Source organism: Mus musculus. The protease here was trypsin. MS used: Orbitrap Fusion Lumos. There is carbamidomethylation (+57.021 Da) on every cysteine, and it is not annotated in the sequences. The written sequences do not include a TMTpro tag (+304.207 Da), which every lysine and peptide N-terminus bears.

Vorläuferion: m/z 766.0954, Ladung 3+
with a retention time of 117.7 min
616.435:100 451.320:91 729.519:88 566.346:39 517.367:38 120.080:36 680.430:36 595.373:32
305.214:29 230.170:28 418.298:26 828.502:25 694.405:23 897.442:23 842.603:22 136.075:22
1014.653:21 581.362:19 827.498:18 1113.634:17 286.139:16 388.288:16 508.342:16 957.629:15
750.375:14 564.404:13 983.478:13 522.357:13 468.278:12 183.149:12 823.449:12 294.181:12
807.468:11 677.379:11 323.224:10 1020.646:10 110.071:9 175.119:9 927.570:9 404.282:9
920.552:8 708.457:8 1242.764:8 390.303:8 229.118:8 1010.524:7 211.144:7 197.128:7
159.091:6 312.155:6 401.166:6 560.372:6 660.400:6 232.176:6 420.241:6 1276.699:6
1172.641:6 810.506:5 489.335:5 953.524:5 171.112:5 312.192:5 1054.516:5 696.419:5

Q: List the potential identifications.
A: LVVIIDGLDACEQDK - 99%

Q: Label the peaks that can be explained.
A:
616.435 b3
451.320 y1
729.519 b4
566.346 y2
517.367 b2
305.214 tag ion
418.298 b1
694.405 y3
842.603 b5
1014.653 b7
286.139 int. IDG
957.629 b6
983.478 y5
823.449 y4
677.379 y3-NH3
1242.764 b9
390.303 a1
229.118 int. ID
401.166 int. DGLD
171.112 int. GL
1054.516 y6
Likely interfering peptide: YIVFVEGYPLTISGK, charge 3, m/z 765.45; its peaks: y2 508.342, b2 581.362, y3 595.373, b3 680.430, y4 708.457, b4 827.498